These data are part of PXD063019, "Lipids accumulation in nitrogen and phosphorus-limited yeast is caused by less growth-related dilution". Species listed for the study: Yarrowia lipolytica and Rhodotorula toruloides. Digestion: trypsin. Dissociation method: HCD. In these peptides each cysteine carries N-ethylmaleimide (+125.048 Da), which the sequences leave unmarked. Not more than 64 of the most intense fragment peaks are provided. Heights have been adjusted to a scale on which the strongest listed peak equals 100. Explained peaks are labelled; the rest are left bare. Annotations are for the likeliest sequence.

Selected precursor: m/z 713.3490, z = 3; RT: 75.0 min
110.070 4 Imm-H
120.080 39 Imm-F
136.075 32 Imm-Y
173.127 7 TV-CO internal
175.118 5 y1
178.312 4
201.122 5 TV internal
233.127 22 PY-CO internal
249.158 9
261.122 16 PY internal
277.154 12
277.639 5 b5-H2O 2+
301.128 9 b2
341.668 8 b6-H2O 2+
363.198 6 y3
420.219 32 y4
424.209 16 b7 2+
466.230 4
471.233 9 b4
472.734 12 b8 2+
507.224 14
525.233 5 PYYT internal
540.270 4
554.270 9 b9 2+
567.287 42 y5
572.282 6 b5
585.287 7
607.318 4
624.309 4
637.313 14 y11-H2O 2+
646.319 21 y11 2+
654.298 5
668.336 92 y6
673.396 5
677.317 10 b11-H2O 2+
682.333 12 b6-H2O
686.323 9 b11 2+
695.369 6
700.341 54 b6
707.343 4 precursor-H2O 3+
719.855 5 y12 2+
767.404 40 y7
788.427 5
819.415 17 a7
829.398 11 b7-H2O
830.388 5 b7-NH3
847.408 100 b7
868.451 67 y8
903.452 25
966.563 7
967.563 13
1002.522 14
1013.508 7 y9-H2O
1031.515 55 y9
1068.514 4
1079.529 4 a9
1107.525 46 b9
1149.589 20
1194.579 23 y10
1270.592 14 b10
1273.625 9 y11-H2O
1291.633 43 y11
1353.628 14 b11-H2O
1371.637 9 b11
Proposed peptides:
- HYGLTQFPYYTVTFGTSR: 0.99
Mods: none
Theoretical neutral mass: 2137.0269 Da
Intensity explained: 85%
Bond coverage: 14 of 17
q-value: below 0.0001
Specificity: one end was not made by the enzyme